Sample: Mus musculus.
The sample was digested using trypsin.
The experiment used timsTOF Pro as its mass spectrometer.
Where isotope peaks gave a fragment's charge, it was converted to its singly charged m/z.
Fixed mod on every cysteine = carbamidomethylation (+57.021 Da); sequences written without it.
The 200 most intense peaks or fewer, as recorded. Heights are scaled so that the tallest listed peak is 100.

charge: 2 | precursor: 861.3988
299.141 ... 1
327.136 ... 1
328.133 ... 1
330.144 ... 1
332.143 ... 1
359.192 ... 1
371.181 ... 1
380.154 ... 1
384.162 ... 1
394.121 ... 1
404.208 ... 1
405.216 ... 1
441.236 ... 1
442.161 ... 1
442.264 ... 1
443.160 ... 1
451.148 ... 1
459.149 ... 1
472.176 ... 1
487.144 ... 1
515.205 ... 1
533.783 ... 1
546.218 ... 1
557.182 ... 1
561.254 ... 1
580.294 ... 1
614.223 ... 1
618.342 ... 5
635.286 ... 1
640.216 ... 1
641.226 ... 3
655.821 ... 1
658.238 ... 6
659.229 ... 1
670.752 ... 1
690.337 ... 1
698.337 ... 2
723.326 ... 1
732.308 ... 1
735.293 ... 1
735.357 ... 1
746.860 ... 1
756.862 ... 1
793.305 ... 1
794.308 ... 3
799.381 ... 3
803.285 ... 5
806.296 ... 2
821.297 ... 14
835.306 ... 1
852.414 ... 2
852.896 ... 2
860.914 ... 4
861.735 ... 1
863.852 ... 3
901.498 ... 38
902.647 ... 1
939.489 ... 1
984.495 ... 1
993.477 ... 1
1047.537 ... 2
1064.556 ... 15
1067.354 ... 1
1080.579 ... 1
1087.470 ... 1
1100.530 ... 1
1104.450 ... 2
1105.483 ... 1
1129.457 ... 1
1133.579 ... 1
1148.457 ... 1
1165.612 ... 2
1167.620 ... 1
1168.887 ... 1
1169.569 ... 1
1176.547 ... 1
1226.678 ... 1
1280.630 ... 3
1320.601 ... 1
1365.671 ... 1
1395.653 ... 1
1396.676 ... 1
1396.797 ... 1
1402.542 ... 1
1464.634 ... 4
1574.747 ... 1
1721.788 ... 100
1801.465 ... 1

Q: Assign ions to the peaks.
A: 404.21 y3 +EQK | 618.34 y4 +K(hib) | 901.50 y7 +PSV | 1064.56 y8 +Y | 1165.61 y9 +T | 1280.63 y10 +D | 1395.65 y11 +D | 698.34 y11++ | 327.14 b2 +YY | 442.16 b3 +D | 557.18 b4 +D | 658.24 b5 +T | 821.30 b6 +Y | 1104.45 b9 +PSV | 1047.54 y8-NH3 | 640.22 b5-H2O | 803.29 b6-H2O | 299.14 a2 | 793.31 a6 | 852.90 parent-NH3++ | 1721.79 parent | 394.12 YDD internal

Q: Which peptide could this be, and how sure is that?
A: YYDDTYPSVK(hib)EQK
Match confidence: 90%